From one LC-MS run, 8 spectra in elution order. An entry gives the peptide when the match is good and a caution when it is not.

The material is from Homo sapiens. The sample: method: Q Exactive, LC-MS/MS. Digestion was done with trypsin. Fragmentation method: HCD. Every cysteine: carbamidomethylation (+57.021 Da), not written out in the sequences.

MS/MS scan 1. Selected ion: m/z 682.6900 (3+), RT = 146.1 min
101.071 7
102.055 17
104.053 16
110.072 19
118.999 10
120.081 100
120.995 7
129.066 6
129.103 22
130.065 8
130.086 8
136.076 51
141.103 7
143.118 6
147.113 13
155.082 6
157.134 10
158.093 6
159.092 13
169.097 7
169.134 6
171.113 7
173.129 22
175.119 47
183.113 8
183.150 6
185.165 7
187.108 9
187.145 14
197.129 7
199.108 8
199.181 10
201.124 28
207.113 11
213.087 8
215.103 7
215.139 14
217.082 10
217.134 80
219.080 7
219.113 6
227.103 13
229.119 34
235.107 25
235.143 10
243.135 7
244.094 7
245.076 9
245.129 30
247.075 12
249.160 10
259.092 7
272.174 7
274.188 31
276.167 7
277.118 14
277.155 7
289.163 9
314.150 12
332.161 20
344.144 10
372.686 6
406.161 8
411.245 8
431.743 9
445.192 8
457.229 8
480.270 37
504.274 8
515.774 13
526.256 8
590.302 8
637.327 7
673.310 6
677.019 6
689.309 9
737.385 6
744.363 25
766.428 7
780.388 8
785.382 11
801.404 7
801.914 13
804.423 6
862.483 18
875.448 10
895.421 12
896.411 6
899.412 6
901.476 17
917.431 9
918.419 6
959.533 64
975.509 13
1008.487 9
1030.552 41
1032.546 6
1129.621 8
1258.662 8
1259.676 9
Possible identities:
1. PFSIEDVEVAPPKAYEVR: 0.99
Source protein: All-trans-retinol dehydrogenase [NAD(+)] ADH1B (ADH1B, P00325)
Residues whose order the peaks leave open: P1-F2, E5-D6, P12-K13, A14-E16
Identified fragments:
- imm. E, 102.06
- imm. F, 120.08
- imm. Y, 136.08
- int AP-CO, 141.10
- int VA-CO, 143.12
- y1-NH3, 158.09
- int AP, 169.10
- int VA, 171.11
- int SI-CO, 173.13
- y1, 175.12
- int SI-H2O, 183.11
- int DV-CO, 187.11
- int SI, 201.12
- int FS-CO, 207.11
- int DV, 215.10
- int IE-CO, 215.14
- int ED-CO, 217.08
- a2, 217.13
- int VE, 229.12
- int FS, 235.11
- int IE, 243.14
- int ED, 245.08
- b2, 245.13
- y2, 274.19
- b3-H2O, 314.15
- b3, 332.16
- int EDV, 344.14
- y7++, 431.74
- int SIED, 445.19
- int IEDV, 457.23
- y8++, 480.27
- y5, 637.33
- precursor-NH3+++, 677.02
- b6, 689.31
- y14++, 801.40
- y7, 862.48
- b8-H2O, 899.41
- y16++, 901.48
- b8, 917.43
- y8, 959.53
- y9, 1030.55
- y10, 1129.62
- y11, 1258.66
- y11 13C, 1259.68

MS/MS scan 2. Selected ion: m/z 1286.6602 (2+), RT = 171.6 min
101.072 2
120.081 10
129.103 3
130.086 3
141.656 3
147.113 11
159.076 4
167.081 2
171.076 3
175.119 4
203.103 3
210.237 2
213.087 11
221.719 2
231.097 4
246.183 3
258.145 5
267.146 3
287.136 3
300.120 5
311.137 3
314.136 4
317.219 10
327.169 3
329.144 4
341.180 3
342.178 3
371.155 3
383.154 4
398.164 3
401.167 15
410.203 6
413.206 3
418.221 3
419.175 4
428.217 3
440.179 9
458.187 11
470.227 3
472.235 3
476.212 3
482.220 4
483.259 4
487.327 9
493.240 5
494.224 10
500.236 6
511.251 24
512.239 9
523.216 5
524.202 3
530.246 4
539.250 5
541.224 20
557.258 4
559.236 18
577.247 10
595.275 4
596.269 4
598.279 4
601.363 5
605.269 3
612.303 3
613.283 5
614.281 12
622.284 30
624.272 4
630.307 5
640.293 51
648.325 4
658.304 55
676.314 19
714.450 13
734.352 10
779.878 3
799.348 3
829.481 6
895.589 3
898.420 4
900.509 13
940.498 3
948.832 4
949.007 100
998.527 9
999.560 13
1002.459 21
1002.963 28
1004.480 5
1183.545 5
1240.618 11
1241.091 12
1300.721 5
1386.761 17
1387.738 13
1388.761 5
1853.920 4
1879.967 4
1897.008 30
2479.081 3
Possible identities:
1. GTSTETVPNAN[Deamidated]ISGGSVVADLNGLAVK: 0.65
2. GTSTETVPN[Deamidated]ANISGGSVVADLNGLAVK: 0.25
Localization is not certain.
Source protein: Aldehyde oxidase (AOX1, Q06278)
Identified fragments (top candidate):
- y1-H2O, 129.10
- y1-NH3, 130.09
- y1, 147.11
- b2, 159.08
- int TE-CO, 203.10
- int TE-H2O, 213.09
- int TE, 231.10
- y2, 246.18
- int ISG, 258.15
- y3, 317.22
- b4-H2O, 329.14
- int TSTE, 419.18
- b5-H2O, 458.19
- y5, 487.33
- int PNAN[Deamidated]I, 511.25
- b6-H2O, 559.24
- b6, 577.25
- y6, 601.36
- a7, 648.33
- b7-H2O, 658.30
- b7, 676.31
- y7, 714.45
- y8, 829.48
- y9, 900.51
- y20-NH3++, 940.50
- y20++, 949.01
- y21++, 998.53
- y15, 1386.76
- y20-NH3, 1879.97
- y20, 1897.01

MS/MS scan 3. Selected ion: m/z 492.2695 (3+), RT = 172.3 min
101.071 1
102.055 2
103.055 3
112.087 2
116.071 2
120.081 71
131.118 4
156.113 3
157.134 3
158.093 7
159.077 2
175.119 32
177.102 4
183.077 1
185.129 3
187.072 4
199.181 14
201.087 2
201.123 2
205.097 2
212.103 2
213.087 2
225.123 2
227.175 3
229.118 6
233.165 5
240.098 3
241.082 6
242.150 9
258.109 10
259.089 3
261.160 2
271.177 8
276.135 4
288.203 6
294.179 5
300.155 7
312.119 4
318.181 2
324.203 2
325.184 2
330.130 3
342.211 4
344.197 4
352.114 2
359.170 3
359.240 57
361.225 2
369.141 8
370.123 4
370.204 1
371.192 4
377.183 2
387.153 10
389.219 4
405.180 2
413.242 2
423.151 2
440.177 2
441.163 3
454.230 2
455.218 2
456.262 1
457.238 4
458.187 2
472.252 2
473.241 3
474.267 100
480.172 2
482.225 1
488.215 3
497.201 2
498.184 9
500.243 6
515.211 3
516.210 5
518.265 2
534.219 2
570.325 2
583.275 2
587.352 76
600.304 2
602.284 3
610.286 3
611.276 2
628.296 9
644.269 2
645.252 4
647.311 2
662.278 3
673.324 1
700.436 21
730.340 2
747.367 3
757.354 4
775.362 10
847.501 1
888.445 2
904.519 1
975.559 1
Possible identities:
1. IQEEAGFLIDALR: 0.99
Residues whose order the peaks leave open: I1-Q2
Identified fragments:
- imm. Q, 101.07
- imm. E, 102.06
- imm. R-NH3, 112.09
- imm. F, 120.08
- int AL-CO, 157.13
- y1-NH3, 158.09
- int DA-CO, 159.08
- y1, 175.12
- int GF-CO, 177.10
- int EA-H2O, 183.08
- int AL, 185.13
- int DA, 187.07
- int LI-CO, 199.18
- int EA, 201.09
- int ID-CO, 201.12
- int GF, 205.10
- b2-NH3, 225.12
- int LI, 227.18
- int ID, 229.12
- int FL-CO, 233.17
- int QE-H2O, 240.10
- b2, 242.15
- int QE, 258.11
- int FL, 261.16
- y2-NH3, 271.18
- int AGF, 276.14
- y2, 288.20
- y5++, 294.18
- int IDA, 300.16
- int EEA-H2O, 312.12
- int GFL, 318.18
- int EEA, 330.13
- y3-NH3, 342.21
- y3, 359.24
- int QEE-H2O, 369.14
- b3, 371.19
- int QEE, 387.15
- int AGFL, 389.22
- int EAGF, 405.18
- int LIDA, 413.24
- y4-NH3, 457.24
- int QEEA, 458.19
- y4, 474.27
- b4-H2O, 482.23
- y5-NH3, 570.33
- y5, 587.35
- b6-H2O, 610.29
- b6, 628.30
- y6, 700.44
- a7, 747.37
- b7-H2O, 757.35
- b7, 775.36
- y7, 847.50
- b8, 888.45
- y8, 904.52
- y9, 975.56

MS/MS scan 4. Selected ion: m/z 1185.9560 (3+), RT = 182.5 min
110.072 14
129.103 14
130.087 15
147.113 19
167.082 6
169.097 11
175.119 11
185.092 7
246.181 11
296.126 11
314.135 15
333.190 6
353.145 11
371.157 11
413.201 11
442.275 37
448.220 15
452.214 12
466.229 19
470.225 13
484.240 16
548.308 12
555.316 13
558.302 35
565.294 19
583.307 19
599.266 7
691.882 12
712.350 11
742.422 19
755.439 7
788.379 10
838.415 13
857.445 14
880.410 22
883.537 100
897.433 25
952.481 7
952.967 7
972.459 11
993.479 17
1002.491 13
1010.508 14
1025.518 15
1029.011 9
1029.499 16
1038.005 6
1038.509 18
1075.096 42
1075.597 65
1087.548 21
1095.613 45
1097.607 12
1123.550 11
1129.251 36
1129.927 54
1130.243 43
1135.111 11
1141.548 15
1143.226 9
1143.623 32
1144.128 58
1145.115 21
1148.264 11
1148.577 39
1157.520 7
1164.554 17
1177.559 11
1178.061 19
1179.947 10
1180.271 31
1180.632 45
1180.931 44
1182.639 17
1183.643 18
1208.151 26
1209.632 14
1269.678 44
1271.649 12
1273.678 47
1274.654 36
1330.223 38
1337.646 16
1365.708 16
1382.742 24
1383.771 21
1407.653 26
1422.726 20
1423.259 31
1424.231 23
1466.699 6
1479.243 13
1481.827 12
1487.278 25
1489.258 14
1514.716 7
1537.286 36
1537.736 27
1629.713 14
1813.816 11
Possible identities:
1. IGPSEVENALMEHPAVVETAVISSPDPVRGEVVK: 0.99
Source protein: Acyl-coenzyme A synthetase ACSM2A, mitochondrial (ACSM2A, Q08AH3)
Residues whose order the peaks leave open: I1-G2, P3-E5, P14-A15, V16-T19, P25-D26, P27-V32
Identified fragments:
- imm. H, 110.07
- y1-H2O, 129.10
- y1-NH3, 130.09
- y1, 147.11
- int PS-H2O, 167.08
- int PA, 169.10
- int PS, 185.09
- y2, 246.18
- int PSE-H2O, 296.13
- int PSE, 314.14
- int GPSE, 371.16
- int PSEV, 413.20
- y8++, 442.28
- b5-H2O, 466.23
- b5, 484.24
- y10++, 548.31
- a6, 555.32
- b6-H2O, 565.29
- b6, 583.31
- y13++, 691.88
- b7, 712.35
- b15++, 788.38
- b9-NH3, 880.41
- y8, 883.54
- b9, 897.43
- b10-NH3, 993.48
- b19++, 1002.49
- b10, 1010.51
- b20-H2O++, 1029.01
- b20-NH3++, 1029.50
- b20++, 1038.01
- y21++, 1075.10
- y21++ 13C, 1075.60
- b21++, 1087.55
- y10, 1095.61
- b11-H2O, 1123.55
- y32+++, 1129.25
- y22-NH3++, 1135.11
- b11, 1141.55
- y22++, 1143.62
- y22++ 13C, 1144.13
- precursor-H2O+++, 1179.95
- precursor-NH3+++, 1180.27
- y11, 1182.64
- y11 13C, 1183.64
- y23++, 1208.15
- y12, 1269.68
- y24++, 1273.68
- y25++, 1330.22
- y26++, 1365.71
- y13, 1382.74
- b13, 1407.65
- y27++, 1422.73
- y14, 1481.83
- y28++, 1487.28

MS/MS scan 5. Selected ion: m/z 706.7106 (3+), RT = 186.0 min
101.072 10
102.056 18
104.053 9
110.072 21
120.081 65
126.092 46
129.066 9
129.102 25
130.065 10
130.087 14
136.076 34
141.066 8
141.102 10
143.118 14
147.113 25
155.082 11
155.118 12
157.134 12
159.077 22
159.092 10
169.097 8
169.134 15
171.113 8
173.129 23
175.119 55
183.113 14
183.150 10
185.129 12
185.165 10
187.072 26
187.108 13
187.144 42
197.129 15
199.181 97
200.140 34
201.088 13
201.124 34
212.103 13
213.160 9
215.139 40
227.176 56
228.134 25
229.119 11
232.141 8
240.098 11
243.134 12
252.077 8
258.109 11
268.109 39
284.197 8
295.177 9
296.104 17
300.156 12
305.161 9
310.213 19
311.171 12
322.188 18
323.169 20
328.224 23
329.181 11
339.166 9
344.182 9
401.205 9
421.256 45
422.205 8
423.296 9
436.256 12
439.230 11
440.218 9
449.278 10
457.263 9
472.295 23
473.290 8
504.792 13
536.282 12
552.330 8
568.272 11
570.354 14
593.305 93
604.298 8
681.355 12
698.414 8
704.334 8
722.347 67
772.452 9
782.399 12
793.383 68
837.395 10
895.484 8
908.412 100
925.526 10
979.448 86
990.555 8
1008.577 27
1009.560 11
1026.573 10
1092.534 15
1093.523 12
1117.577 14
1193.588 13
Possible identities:
1. LITLEQGK[Acetyl]TLADAEGDVFR: 0.99
Source protein: Methylmalonate-semialdehyde/malonate-semialdehyde dehydrogenase [acylating], mitochondrial (ALDH6A1, Q02252)
Residues whose order the peaks leave open: L4-E5, G7-K8
Identified fragments:
- imm. Q, 101.07
- imm. E, 102.06
- imm. F, 120.08
- imm. K(ac)-NH3, 126.09
- imm. K(ac), 143.12
- int LA-CO, 157.13
- int AD-CO, 159.08
- y1, 175.12
- int LA, 185.13
- int AD, 187.07
- int IT-CO, 187.14
- int IT-H2O, 197.13
- a2, 199.18
- int GK[Acetyl]-CO, 200.14
- int AE, 201.09
- int IT, 215.14
- b2, 227.18
- int GK[Acetyl], 228.13
- int EQ-H2O, 240.10
- int LE, 243.13
- int EQ, 258.11
- int LAD, 300.16
- y2-NH3, 305.16
- b3-H2O, 310.21
- int GK[Acetyl]T-H2O, 311.17
- y2, 322.19
- b3, 328.22
- int GK[Acetyl]T, 329.18
- int TLE, 344.18
- int TLAD, 401.21
- y3, 421.26
- b4-H2O, 423.30
- int ITLE, 457.26
- b9-H2O++, 504.79
- y4, 536.28
- b5, 570.35
- y5, 593.31
- b6, 698.41
- y6-H2O, 704.33
- y6, 722.35
- y7, 793.38
- y8, 908.41
- y9, 979.45
- b9-H2O, 1008.58
- b9-NH3, 1009.56
- y10, 1092.53
- y11, 1193.59

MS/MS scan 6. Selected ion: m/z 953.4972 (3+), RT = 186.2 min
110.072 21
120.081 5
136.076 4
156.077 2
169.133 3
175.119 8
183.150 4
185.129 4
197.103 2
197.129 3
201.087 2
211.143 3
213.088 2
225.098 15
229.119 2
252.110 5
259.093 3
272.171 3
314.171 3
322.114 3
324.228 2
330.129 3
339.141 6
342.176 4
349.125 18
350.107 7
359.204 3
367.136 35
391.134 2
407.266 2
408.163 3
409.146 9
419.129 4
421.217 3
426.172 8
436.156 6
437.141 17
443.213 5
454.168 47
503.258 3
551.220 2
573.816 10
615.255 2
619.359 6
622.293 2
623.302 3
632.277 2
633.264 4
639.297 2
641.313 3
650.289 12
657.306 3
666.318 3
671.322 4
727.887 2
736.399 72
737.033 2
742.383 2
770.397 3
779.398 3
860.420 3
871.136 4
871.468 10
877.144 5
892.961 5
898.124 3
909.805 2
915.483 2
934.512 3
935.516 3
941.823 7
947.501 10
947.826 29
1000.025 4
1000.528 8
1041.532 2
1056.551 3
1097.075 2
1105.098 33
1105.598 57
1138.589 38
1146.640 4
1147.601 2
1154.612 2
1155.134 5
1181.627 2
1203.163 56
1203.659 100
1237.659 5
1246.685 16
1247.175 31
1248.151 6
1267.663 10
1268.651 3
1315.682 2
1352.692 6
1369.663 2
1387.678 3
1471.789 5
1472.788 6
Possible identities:
1. DNHSPVPIITPTDPIDREIEFLPSR: 0.99
Source protein: Acetyl-CoA carboxylase 2 (ACACB, O00763)
Residues whose order the peaks leave open: D1-H3, P7-I8, I9-T10, P11-D13, P14-D16, R17-E20, F21-L22, P23-S24
Identified fragments:
- imm. H, 110.07
- imm. F, 120.08
- int PV-CO, 169.13
- y1, 175.12
- int PI-CO, 183.15
- int HS-CO, 197.10
- int PV, 197.13
- int PI, 211.14
- int DP, 213.09
- int HS, 225.10
- int ID, 229.12
- int NH, 252.11
- int PII, 324.23
- a3, 339.14
- y3-NH3, 342.18
- b3-H2O, 349.13
- b3-NH3, 350.11
- y3, 359.20
- b3, 367.14
- int PVPI, 407.27
- int HSPV, 421.22
- a4, 426.17
- b4-H2O, 436.16
- b4-NH3, 437.14
- b4, 454.17
- b5, 551.22
- y9++, 573.82
- y5, 619.36
- a6, 622.29
- b6-H2O, 632.28
- b6-NH3, 633.26
- int PTDPID, 639.30
- b6, 650.29
- y12-NH3++, 727.89
- y12++, 736.40
- b8, 860.42
- y15++, 892.96
- precursor-H2O+++, 947.50
- precursor-NH3+++, 947.83
- y17++, 1000.03
- y17++ 13C, 1000.53
- y19++, 1105.10
- y19++ 13C, 1105.60
- y9, 1146.64
- y21++, 1203.16
- y21++ 13C, 1203.66
- y22-H2O++, 1237.66
- y22++, 1246.69
- b13-H2O, 1369.66
- b13, 1387.68
- y12, 1471.79
- y12 13C, 1472.79

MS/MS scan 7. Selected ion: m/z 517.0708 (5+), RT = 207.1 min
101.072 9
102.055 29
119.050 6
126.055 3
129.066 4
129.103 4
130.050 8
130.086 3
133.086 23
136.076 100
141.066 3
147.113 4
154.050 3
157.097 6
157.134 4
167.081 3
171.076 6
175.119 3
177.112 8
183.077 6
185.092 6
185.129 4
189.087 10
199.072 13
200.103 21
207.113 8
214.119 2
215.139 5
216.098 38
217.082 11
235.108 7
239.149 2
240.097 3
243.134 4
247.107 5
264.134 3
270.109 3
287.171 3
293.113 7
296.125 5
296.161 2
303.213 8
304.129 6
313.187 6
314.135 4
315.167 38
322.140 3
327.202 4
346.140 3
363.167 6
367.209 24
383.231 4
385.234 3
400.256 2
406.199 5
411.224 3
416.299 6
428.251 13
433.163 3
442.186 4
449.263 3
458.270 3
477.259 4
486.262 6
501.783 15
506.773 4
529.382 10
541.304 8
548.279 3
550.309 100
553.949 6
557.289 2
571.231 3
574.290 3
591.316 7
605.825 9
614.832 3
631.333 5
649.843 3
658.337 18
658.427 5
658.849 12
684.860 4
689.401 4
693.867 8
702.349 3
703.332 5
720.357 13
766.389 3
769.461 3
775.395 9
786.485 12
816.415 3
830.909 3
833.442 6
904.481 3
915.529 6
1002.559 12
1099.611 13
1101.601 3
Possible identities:
1. TNVLYELAQYASEPSEQELLRK: 0.99
Source protein: NADPH--cytochrome P450 reductase (POR, P16435)
Residues whose order the peaks leave open: T1-N2, A11-S12
Identified fragments:
- imm. Q, 101.07
- imm. E, 102.06
- y1-H2O, 129.10
- y1-NH3, 130.09
- imm. Y, 136.08
- y1, 147.11
- int PS-CO, 157.10
- int LA-CO, 157.13
- int PS-H2O, 167.08
- int PS, 185.09
- int LA, 185.13
- int SE-CO, 189.09
- b2-NH3, 199.07
- int AQ, 200.10
- int YA-CO, 207.11
- int NV, 214.12
- int EL-CO, 215.14
- b2, 216.10
- int SE, 217.08
- int YA, 235.11
- int EL, 243.13
- a3, 287.17
- int YE, 293.11
- int SEP-H2O, 296.13
- y2, 303.21
- int YAS-H2O, 304.13
- int LAQ, 313.19
- int SEP, 314.14
- b3, 315.17
- int YAS, 322.14
- int NVL, 327.20
- int AQY, 363.17
- y9+++, 367.21
- y6-NH3++, 385.23
- a4, 400.26
- int LYE, 406.20
- b4-NH3, 411.22
- y3, 416.30
- b4, 428.25
- y7-H2O++, 449.26
- y7++, 458.27
- y8++, 501.78
- y4, 529.38
- y9-H2O++, 541.30
- y9++, 550.31
- b5-NH3, 574.29
- b5, 591.32
- y10-H2O++, 605.83
- y10++, 614.83
- y5, 658.43
- y12-H2O++, 684.86
- y12++, 693.87
- b6-H2O, 702.35
- b6-NH3, 703.33
- b6, 720.36
- y13-H2O++, 766.39
- y6-NH3, 769.46
- y13++, 775.40
- y6, 786.49
- b7-NH3, 816.42
- y14-NH3++, 830.91
- b7, 833.44
- b8, 904.48
- y7, 915.53
- y8, 1002.56
- y9, 1099.61

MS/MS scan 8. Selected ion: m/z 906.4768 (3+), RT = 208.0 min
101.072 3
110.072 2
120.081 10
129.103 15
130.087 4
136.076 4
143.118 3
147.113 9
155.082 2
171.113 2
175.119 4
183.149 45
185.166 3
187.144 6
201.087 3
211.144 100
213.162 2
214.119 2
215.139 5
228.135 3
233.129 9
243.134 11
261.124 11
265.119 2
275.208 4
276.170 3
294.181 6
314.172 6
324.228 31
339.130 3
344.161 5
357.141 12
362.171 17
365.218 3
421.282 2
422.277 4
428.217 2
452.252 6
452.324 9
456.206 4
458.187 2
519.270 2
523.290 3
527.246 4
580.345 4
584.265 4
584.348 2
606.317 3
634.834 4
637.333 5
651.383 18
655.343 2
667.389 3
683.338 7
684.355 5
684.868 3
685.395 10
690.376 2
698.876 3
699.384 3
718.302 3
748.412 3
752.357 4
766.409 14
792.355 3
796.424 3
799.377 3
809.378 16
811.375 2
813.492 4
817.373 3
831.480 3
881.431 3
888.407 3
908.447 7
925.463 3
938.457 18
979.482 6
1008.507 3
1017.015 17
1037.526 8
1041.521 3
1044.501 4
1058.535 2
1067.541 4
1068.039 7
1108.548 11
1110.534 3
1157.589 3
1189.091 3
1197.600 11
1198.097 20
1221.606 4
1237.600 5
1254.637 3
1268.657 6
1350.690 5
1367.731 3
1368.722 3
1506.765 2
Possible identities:
1. PLLPYTPGSDVAGVIEAVGDN[Deamidated]ASAFKK: 0.99
Source protein: Quinone oxidoreductase (CRYZ, Q08257)
Residues whose order the peaks leave open: P1-L2, P7-D10, V11-A12, E16-A17, S23-A24
Identified fragments:
- imm. F, 120.08
- y1-H2O, 129.10
- y1-NH3, 130.09
- imm. Y, 136.08
- int VA-CO, 143.12
- y1, 147.11
- int PG, 155.08
- int VA, 171.11
- a2, 183.15
- int VI-CO, 185.17
- int EA, 201.09
- b2, 211.14
- int VI, 213.16
- int IE-CO, 215.14
- int VAG, 228.14
- int PY-CO, 233.13
- int IE, 243.13
- int PY, 261.12
- int YT, 265.12
- y2, 275.21
- int FK, 276.17
- int IEA, 314.17
- b3, 324.23
- int PYT-H2O, 344.16
- int PGSD, 357.14
- int PYT, 362.17
- b4, 421.28
- y3, 422.28
- int PGSDV, 456.21
- y10++, 519.27
- int PGSDVA, 527.25
- y5, 580.35
- b5, 584.35
- y6, 651.38
- b6-H2O, 667.39
- b6, 685.40
- y7, 766.41
- y8, 881.43
- y9, 938.46
- y21-NH3++, 1008.51
- y21++, 1017.02
- y10, 1037.53
- b10, 1041.52
- y22-H2O++, 1058.54
- y22++, 1067.54
- y22++ 13C, 1068.04
- y24-NH3++, 1189.09
- y24++, 1197.60
- y24++ 13C, 1198.10
- y12, 1237.60
- b13, 1268.66
- y13, 1350.69
- b14, 1367.73
- y15, 1506.77